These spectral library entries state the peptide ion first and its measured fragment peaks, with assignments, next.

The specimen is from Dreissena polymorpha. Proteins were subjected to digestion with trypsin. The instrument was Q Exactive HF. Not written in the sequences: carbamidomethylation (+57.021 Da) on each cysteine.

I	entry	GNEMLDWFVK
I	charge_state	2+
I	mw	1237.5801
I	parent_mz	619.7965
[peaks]
86.097(674) "Imm-L/I"
102.055(207) "Imm-E"
104.053(143) "Imm-M"
110.072(125)
120.081(366) "Imm-F"
127.050(470)
129.102(400) "y1-H2O"
130.086(353) "y1-NH3"
136.076(117)
143.118(84)
144.077(108) "a2"
147.113(607) "y1"
155.045(635) "b2-NH3"
159.092(438) "Imm-W"
172.072(999) "b2"
175.118(129)
207.113(369)
217.136(106)
219.149(122)
246.181(457) "y2"
256.092(178)
263.138(129)
284.087(637) "b3-NH3"
301.114(482) "b3"
306.159(86) "internal-WF-CO"
321.119(185)
334.153(177) "internal-WF"
339.129(635)
360.159(150) "internal-MLD"
393.249(399) "y3"
415.127(98) "b4-NH3"
415.197(284) "internal-LDW"
449.179(266) "internal-DWF"
562.265(109) "internal-LDWF"
579.330(440) "y4"
694.356(427) "y5"
807.439(572) "y6"
938.484(302) "y7"
939.475(117)
1067.520(84) "y8"
Reliability: very strong, 99%